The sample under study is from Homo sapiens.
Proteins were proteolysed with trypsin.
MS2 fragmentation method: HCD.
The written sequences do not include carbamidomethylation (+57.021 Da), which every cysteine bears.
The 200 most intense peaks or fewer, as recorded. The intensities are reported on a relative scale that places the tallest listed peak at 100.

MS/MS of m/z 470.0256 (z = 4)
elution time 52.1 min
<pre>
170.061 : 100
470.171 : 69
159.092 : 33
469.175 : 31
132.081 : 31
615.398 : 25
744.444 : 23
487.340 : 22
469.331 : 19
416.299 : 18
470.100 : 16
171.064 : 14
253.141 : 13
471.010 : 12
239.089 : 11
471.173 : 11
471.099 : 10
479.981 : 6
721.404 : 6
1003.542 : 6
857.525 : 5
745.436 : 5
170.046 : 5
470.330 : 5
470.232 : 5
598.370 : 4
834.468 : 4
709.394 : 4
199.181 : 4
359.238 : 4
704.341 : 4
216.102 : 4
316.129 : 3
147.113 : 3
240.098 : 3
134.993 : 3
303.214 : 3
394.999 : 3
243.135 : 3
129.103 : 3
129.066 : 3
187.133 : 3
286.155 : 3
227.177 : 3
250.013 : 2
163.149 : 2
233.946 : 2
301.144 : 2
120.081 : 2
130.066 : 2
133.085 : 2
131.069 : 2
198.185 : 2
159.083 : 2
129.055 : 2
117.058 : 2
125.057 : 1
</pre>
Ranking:
1) WERPPLQLLEQALRK, 99%
Modifications: none
Elemental formula: C86H141N25O22
Explained intensity: 25%
Protein match: Terminal nucleotidyltransferase 4A (TENT4A, Q5XG87)
Fragment matches:
147.11: y1
303.21: y2
416.30: y3
487.34: y4
615.40: y5
744.44: y6
857.53: y7
316.13: b2
129.10: y1-H2O
598.37: y5-NH3
1003.54: b8-NH3
159.09: imm. W